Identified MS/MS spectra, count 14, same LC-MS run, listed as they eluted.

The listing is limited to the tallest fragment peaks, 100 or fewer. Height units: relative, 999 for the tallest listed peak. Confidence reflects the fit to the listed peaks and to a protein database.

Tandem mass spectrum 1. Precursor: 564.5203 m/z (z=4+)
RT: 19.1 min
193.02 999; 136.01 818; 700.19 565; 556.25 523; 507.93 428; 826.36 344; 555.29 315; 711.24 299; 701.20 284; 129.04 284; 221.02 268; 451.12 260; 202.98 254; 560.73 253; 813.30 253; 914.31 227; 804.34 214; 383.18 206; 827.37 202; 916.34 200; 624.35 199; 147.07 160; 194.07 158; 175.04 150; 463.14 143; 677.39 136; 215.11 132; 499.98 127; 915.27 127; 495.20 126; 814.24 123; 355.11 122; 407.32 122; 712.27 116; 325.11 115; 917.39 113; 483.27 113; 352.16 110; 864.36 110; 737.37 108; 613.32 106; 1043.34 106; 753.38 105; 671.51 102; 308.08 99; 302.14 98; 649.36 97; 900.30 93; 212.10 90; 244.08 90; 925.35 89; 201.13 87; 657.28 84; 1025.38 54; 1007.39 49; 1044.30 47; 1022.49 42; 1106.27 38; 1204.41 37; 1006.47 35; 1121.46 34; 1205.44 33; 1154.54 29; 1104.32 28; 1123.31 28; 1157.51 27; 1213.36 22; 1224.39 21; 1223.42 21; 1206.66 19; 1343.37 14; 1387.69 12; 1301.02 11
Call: GYVVDHPTSQQETISEEHAK (prob. 99%)
Fragment assignments:
147.07 y1
355.11 y3
613.32 y5
700.19 y6
813.30 y7
407.32 y7++
914.31 y8
1043.34 y9
463.14 y12+++
221.02 b2
671.51 b12++
129.04 y1-H2O
1025.38 y9-H2O
1154.54 y10-NH3
202.98 b2-H2O
302.14 b3-H2O
193.02 a2
136.01 Y immonium
701.20 y6 M+1
814.24 y7 M+1
915.27 y8 M+1
1044.30 y9 M+1

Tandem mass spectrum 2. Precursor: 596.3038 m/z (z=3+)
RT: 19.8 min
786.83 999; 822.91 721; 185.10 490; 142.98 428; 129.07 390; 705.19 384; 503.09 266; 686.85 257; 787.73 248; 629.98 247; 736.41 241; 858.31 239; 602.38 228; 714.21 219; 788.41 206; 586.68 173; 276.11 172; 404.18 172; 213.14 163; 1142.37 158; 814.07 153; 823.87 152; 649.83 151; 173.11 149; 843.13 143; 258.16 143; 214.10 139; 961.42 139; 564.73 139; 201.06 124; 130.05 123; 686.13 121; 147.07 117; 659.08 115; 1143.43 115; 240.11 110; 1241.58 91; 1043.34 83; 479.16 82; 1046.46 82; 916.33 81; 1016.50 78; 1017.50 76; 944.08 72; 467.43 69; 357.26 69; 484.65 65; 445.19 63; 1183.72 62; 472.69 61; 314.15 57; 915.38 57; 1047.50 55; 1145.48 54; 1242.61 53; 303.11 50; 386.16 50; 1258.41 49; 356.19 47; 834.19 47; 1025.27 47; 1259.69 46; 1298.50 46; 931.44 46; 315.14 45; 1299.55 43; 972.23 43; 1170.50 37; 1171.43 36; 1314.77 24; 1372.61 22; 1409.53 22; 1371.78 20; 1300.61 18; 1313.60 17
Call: AAAFQDHDETVVVKEK (prob. 99%)
Fragment assignments:
147.07 y1
276.11 y2
404.18 y3
602.38 y5
931.44 y8
1046.46 y9
1183.72 y10
1298.50 y11
649.83 y11++
714.21 y12++
822.91 y14++
858.31 y15++
142.98 b2
129.07 y1-H2O
258.16 y2-H2O
386.16 y3-H2O
814.07 y14-H2O++
1047.50 y9 M+1
1299.55 y11 M+1

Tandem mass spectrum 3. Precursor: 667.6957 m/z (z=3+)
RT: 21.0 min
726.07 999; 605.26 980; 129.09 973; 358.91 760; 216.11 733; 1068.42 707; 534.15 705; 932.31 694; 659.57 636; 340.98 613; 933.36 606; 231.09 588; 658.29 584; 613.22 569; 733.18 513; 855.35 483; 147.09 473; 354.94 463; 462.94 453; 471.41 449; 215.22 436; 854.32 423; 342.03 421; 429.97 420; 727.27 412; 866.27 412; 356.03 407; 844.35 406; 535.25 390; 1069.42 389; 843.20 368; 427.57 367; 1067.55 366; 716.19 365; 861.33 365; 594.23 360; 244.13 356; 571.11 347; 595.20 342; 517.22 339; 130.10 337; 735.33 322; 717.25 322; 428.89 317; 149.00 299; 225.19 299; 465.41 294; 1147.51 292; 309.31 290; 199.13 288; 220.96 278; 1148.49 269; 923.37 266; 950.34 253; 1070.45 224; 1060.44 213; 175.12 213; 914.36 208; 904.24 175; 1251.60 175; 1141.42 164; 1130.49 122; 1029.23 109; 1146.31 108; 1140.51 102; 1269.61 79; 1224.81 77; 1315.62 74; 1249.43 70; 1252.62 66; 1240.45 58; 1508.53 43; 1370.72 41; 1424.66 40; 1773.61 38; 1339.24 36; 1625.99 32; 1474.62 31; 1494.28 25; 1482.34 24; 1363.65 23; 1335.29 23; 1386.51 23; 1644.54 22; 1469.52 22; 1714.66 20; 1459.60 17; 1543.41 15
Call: KAATQLLQSQAQQAGTQTK (prob. 99%)
Fragment assignments:
147.09 y1
534.15 y5
605.26 y6
733.18 y7
861.33 y8
932.31 y9
1060.44 y10
1147.51 y11
866.27 y16++
613.22 b6
854.32 b8
427.57 b8++
471.41 b9++
1140.51 b11
571.11 b11++
914.36 y9-H2O
1130.49 y11-NH3
923.37 b9-H2O
1251.60 b12-NH3
1252.62 b12-NH3 M+1

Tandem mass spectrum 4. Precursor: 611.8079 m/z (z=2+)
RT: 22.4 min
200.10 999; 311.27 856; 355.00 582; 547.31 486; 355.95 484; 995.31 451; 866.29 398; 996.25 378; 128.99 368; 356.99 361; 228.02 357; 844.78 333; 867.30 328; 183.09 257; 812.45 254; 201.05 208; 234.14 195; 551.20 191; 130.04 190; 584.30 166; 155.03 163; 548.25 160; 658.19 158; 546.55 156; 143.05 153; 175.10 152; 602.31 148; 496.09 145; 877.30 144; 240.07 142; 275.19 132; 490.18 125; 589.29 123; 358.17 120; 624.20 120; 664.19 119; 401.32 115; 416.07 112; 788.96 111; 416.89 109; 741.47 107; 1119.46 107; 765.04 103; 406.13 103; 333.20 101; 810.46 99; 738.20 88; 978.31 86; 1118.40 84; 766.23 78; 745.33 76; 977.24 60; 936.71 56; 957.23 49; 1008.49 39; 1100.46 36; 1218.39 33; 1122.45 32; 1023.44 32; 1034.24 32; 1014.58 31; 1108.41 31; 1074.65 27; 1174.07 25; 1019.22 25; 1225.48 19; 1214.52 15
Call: NLEGANQYVSK (prob. 99%)
Fragment assignments:
234.14 y2
333.20 y3
496.09 y4
624.20 y5
738.20 y6
866.29 y8
995.31 y9
1108.41 y10
228.02 b2
128.99 y1-H2O
977.24 y9-H2O
978.31 y9-NH3
200.10 a2

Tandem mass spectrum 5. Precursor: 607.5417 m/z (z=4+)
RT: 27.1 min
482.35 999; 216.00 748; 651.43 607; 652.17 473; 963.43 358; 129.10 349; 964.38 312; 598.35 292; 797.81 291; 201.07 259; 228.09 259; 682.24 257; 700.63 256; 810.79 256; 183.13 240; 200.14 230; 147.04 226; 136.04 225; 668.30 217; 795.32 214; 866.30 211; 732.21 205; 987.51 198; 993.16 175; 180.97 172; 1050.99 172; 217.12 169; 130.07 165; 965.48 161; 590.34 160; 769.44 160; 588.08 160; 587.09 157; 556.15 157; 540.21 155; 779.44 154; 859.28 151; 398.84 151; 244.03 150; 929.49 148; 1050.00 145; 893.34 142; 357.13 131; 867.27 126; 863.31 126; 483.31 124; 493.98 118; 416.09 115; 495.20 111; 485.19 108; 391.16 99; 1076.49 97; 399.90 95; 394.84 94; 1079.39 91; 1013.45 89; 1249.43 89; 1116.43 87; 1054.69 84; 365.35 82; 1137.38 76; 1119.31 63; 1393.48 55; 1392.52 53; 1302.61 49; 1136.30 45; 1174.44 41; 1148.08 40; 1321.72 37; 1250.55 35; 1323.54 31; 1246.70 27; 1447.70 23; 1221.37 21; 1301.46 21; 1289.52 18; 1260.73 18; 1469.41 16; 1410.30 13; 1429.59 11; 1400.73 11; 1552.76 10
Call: SQINEGDYKANEDPAIYRSEK (prob. 99%)
Fragment assignments:
147.04 y1
682.24 y5
795.32 y6
866.30 y7
963.43 y8
482.35 y8++
1321.72 y11
1392.52 y12
993.16 y17++
1050.00 y18++
216.00 b2
1076.49 b19++
129.10 y1-H2O
652.17 y11-H2O++
136.04 Y immonium
867.27 y7 M+1
1393.48 y12 M+1

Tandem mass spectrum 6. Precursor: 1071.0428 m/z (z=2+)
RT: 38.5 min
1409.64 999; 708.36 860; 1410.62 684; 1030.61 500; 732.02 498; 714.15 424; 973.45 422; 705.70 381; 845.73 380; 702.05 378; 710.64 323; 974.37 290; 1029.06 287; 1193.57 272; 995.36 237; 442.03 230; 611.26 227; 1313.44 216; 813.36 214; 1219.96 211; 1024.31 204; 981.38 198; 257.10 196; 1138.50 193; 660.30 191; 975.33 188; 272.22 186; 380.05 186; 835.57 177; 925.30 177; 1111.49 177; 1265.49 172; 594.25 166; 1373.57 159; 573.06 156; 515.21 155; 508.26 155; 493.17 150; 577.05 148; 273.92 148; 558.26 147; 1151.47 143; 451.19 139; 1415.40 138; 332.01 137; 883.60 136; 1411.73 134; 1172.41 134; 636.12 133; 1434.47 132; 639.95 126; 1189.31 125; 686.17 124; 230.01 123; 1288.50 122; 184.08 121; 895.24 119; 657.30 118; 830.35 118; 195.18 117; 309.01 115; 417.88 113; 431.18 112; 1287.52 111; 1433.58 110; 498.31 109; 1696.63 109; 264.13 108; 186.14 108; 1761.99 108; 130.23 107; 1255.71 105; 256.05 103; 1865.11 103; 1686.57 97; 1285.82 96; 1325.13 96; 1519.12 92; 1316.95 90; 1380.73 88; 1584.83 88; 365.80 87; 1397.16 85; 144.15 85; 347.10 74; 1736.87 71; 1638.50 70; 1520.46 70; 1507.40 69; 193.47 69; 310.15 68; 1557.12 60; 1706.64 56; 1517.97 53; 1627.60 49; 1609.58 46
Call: APNYGTQPGPQGPPAPPPAAQK (prob. 90%)
Fragment assignments:
611.26 y6
708.36 y7
973.45 y10
1030.61 y11
1255.71 y13
1409.64 y15
705.70 y15++
1111.49 b11
1265.49 b13
1433.58 b15
1627.60 b17
257.10 y2-H2O
594.25 y6-NH3
714.15 b7-H2O
1151.47 b12-NH3
1609.58 b17-H2O
1706.64 b18-H2O
974.37 y10 M+1
1410.62 y15 M+1

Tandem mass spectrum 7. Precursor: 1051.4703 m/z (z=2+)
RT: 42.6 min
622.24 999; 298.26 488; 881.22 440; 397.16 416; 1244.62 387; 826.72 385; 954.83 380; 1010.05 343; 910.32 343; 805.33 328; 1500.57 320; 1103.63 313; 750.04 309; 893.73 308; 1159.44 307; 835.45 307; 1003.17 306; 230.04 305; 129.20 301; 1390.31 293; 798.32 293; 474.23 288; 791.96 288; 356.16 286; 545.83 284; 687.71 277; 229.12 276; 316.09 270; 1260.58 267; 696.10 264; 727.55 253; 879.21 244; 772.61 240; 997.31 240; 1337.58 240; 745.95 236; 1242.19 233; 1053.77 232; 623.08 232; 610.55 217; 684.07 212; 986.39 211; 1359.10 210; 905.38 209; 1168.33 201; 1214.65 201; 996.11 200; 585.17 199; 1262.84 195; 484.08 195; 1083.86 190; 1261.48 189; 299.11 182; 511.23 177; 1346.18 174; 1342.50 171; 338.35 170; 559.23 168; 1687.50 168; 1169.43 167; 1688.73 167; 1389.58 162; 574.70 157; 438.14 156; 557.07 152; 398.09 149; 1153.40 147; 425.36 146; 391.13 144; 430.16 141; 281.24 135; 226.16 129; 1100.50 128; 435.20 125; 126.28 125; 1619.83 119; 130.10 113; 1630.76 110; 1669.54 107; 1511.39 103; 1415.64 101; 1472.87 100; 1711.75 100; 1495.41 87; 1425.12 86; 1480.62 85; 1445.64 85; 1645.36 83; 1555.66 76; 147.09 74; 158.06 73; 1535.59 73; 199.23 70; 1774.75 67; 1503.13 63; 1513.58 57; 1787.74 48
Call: NNSVGLQETYDGSDPSYQK (prob. 99%)
Fragment assignments:
147.09 y1
438.14 y3
622.24 y5
881.22 y8
1159.44 y10
1389.58 y12
1630.76 y14
1687.50 y15
893.73 y16++
229.12 b2
316.09 b3
585.17 b6
1480.62 b14
397.16 b4-H2O
696.10 b7-NH3
1260.58 y11 or b12-H2O
623.08 y5 M+1

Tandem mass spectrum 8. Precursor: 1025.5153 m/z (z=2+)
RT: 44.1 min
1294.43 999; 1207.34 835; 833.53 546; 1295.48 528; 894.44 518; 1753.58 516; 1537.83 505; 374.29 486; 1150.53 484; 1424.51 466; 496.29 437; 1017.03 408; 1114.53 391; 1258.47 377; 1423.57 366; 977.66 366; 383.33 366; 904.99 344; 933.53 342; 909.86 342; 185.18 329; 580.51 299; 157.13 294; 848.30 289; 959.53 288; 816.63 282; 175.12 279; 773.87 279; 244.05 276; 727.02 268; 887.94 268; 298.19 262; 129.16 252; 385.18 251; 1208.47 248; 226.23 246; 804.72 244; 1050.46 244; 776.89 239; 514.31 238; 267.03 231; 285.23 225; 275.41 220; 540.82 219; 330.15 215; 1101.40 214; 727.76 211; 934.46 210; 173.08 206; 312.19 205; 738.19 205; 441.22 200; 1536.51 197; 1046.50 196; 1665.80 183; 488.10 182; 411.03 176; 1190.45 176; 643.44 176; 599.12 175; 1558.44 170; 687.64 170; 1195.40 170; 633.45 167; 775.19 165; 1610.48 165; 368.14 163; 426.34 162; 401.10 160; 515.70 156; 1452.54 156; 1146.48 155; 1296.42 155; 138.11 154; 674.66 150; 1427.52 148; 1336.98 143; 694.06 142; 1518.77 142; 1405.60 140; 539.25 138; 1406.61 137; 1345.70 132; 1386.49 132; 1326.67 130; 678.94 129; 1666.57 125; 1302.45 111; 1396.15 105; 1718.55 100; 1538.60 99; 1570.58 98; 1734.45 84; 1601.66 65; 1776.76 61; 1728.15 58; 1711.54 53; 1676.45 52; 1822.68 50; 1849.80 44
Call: ALISELESGTNSESEEVKK (prob. 99%)
Fragment assignments:
374.29 y3
848.30 y7
1150.53 y10
1207.34 y11
1294.43 y12
1423.57 y13
1536.51 y14
1665.80 y15
833.53 y15++
933.53 y17++
185.18 b2
298.19 b3
385.18 b4
514.31 b5
1676.45 b16
1190.45 y11-NH3
1405.60 y13-H2O
496.29 b5-H2O
738.19 b7-H2O
157.13 a2
1208.47 y11 M+1
1295.48 y12 M+1
1406.61 y13-H2O M+1

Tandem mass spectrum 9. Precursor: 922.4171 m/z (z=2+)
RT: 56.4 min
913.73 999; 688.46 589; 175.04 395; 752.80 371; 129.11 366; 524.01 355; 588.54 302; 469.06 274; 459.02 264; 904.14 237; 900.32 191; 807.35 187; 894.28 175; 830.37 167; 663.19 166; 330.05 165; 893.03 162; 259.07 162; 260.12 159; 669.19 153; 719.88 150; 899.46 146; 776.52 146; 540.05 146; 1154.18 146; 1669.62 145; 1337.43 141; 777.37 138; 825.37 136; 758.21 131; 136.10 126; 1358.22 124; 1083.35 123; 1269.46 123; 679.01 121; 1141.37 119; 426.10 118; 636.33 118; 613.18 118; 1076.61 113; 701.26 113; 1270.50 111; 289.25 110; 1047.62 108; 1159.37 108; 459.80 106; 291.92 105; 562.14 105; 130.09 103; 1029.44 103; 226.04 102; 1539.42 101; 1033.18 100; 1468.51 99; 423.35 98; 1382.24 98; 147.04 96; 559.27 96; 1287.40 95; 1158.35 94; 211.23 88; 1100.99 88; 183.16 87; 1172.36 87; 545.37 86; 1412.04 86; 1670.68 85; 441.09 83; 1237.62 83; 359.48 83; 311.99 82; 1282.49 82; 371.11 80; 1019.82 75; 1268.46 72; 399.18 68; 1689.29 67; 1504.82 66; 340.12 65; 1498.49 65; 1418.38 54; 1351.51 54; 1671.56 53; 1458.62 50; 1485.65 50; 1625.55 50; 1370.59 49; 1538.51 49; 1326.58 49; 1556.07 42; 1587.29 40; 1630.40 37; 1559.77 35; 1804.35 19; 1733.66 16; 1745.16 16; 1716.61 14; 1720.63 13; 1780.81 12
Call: (-17.03)-QVEEAEEEAQRANAMR (prob. 99%)
Fragment assignments:
175.04 y1
562.14 y5
524.01 y9++
588.54 y10++
688.46 y12++
1504.82 y13
752.80 y13++
211.23 b2
340.12 b3
469.06 b4
540.05 b5
669.19 b6
1282.49 b11
1538.51 b14
1669.62 b15
701.26 y6-NH3
900.32 y8-NH3
1029.44 y9-NH3
1158.35 y10-NH3
1287.40 y11-NH3
183.16 a2
311.99 a3
441.09 a4
913.73 precursor-H2O++
1670.68 b15 M+1

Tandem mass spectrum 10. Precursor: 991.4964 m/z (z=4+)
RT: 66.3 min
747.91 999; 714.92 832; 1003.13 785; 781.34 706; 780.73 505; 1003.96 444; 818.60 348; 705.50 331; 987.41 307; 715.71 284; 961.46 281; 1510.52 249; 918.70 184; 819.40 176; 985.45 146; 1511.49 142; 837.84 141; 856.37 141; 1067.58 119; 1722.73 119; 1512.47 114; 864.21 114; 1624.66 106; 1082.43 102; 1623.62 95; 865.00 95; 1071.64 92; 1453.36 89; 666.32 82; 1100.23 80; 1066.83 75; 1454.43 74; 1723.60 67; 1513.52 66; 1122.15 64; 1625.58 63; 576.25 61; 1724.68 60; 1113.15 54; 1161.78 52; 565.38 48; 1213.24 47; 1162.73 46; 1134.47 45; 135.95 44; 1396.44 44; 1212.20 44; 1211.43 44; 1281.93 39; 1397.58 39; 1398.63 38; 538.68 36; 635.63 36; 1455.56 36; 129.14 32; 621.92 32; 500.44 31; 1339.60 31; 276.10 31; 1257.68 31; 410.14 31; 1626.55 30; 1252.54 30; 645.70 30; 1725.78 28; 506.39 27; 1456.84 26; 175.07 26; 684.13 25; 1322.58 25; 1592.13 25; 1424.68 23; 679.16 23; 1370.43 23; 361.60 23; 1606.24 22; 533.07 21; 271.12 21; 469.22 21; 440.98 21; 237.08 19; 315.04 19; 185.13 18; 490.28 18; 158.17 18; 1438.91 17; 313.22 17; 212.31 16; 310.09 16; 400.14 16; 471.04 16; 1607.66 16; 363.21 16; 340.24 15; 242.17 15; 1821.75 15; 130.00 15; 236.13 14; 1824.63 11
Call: TFRTERPVNSAAVSPIYDHVVLGGGQEAMDVTTTSTR (prob. 98%)
Fragment assignments:
175.07 y1
276.10 y2
666.32 y6
1082.43 y10
1211.43 y11
1339.60 y12
1396.44 y13
1453.36 y14
1510.52 y15
1623.62 y16
1722.73 y17
1821.75 y18
987.41 b8
864.21 b16++
1003.13 b18++
1071.64 b19++
714.92 b19+++
747.91 b20+++
780.73 b21+++
818.60 b22+++
856.37 b24+++
961.46 b27+++
135.95 Y immonium
1397.58 y13 M+1
1454.43 y14 M+1
1511.49 y15 M+1
1624.66 y16 M+1
1723.60 y17 M+1

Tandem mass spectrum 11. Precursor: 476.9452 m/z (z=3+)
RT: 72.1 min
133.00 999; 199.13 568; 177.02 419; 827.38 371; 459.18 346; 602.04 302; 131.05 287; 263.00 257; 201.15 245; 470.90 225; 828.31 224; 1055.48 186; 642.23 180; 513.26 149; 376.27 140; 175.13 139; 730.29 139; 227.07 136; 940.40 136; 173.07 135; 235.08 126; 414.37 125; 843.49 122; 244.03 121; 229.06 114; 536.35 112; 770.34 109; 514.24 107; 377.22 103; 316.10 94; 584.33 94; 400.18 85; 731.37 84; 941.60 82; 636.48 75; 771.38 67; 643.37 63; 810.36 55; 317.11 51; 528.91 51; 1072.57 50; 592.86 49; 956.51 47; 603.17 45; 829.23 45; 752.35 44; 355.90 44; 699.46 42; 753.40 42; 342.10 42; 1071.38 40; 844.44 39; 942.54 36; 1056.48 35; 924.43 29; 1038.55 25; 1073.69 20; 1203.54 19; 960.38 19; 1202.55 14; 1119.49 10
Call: IIFDLGQELRPK (prob. 99%)
Fragment assignments:
244.03 y2
400.18 y3
513.26 y4
770.34 y6
827.38 y7
414.37 y7++
940.40 y8
1055.48 y9
1202.55 y10
602.04 y10++
227.07 b2
459.18 b8++
752.35 y6-H2O
810.36 y7-NH3
1038.55 y9-NH3
592.86 y10-H2O++
199.13 a2
584.33 b10-H2O++ or b5-H2O
642.23 y5 or b11++
771.38 y6 M+1
828.31 y7 M+1
1056.48 y9 M+1

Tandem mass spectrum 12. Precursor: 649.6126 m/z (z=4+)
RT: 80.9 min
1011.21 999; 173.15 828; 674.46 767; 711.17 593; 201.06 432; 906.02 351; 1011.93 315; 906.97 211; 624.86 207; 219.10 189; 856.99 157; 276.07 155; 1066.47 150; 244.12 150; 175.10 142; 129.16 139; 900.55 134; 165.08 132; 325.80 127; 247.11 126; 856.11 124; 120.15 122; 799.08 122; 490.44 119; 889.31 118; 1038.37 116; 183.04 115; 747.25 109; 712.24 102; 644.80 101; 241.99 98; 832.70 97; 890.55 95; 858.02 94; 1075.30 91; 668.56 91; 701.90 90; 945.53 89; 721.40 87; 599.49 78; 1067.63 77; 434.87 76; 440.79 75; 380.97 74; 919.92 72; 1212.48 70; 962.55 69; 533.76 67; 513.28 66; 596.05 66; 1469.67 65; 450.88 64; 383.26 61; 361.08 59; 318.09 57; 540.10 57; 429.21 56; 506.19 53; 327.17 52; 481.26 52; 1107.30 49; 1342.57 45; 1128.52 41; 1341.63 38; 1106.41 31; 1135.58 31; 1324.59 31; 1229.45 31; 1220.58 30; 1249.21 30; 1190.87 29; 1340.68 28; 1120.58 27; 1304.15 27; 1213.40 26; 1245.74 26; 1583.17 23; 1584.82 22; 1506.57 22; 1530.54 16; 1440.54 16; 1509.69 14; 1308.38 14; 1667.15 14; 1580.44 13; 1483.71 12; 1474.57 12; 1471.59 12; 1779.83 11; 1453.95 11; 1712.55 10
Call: SLVFQPLVELKEQTDFAHRLPK (prob. 99%)
Fragment assignments:
244.12 y2
513.28 y4
325.80 y5++
721.40 y6
434.87 y7++
1212.48 y10
1341.63 y11
1469.67 y12
906.02 y15++
962.55 y16++
1011.21 y17++
674.46 y17+++
1075.30 y18++
201.06 b2
129.16 y1-H2O
1324.59 y11-NH3
711.17 y18-H2O+++
1245.74 y21-H2O++
183.04 b2-H2O
429.21 b4-H2O
173.15 a2
747.25 b19+++ or b13-H2O++
120.15 F immonium
1213.40 y10 M+1

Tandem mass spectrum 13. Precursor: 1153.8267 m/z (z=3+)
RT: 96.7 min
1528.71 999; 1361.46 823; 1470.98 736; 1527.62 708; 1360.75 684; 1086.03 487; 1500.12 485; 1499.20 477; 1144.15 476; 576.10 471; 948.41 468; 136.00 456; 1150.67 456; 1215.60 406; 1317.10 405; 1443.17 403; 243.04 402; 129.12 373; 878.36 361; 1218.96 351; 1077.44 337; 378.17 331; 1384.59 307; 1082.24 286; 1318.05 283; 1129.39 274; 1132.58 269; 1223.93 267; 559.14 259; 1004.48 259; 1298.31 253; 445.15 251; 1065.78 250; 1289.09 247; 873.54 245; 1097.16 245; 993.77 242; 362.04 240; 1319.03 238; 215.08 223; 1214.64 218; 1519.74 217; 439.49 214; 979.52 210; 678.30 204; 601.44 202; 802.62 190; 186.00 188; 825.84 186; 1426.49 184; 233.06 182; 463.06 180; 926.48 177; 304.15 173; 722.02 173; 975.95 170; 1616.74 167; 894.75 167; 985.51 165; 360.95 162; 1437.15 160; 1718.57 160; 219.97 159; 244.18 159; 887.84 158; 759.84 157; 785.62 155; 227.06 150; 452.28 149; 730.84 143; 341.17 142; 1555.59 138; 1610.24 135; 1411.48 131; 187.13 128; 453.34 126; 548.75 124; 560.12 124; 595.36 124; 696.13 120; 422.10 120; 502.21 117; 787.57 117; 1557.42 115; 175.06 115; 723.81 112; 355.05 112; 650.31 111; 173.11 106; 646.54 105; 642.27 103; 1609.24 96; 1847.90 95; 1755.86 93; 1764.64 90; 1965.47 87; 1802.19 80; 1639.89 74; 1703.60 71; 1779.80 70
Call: GGAGYGGGYSGFEEYGGFNNYGFGTDGFDDRLR (prob. 99%)
Fragment assignments:
175.06 y1
878.36 y7
678.30 y12++
759.84 y13++
975.95 y17++
1004.48 y18++
1086.03 y19++
1150.67 y20++
1317.10 y23++
1360.75 y24++
1470.98 y26++
1499.20 y27++
1527.62 y28++
1609.24 y29++
186.00 b3
243.04 b4
463.06 b6
445.15 b6-H2O
502.21 b7-H2O
1384.59 b28-H2O++
215.08 a4
559.14 y4 or b8-H2O
136.00 Y immonium

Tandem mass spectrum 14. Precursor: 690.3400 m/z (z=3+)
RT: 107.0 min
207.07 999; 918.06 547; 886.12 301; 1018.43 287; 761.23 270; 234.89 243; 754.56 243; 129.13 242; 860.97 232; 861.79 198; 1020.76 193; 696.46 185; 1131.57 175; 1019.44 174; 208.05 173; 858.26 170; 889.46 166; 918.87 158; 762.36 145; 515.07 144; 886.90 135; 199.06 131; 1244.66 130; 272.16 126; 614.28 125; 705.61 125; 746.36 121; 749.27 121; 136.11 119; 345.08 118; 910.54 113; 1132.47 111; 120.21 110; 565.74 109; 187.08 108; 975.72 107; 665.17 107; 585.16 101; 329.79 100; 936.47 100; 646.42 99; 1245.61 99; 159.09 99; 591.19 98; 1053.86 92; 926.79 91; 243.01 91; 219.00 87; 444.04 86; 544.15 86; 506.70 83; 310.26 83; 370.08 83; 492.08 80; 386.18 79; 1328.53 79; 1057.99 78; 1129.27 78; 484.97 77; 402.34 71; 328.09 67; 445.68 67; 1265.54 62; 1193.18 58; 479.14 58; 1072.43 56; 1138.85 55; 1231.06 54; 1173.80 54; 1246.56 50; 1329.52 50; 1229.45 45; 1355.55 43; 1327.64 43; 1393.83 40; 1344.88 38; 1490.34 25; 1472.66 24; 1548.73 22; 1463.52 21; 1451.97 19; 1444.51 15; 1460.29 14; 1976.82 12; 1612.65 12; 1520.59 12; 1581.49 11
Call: SFNDDVM(+15.99)LIEKFVENPR (prob. 99%)
Fragment assignments:
272.16 y2
386.18 y3
515.07 y4
614.28 y5
761.23 y6
889.46 y7
445.68 y7++
1018.43 y8
1131.57 y9
1244.66 y10
696.46 y11++
746.36 y12++
860.97 y14++
918.06 y15++
591.19 b10++
1472.66 y12-H2O
207.07 a2
120.21 F immonium
762.36 y6 M+1
1019.44 y8 M+1
1132.47 y9 M+1
1245.61 y10 M+1

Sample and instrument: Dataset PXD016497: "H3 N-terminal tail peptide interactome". Species of origin: Xenopus laevis. Conditions of this sample: material: egg extract; extract: biotinylated H3.3 N-terminal tail peptide pull-down, streptavidin beads. Digested with trypsin. The spectra come from Orbitrap Fusion, and fragmentation was by HCD. Fragment tolerance: 0.5 m/z.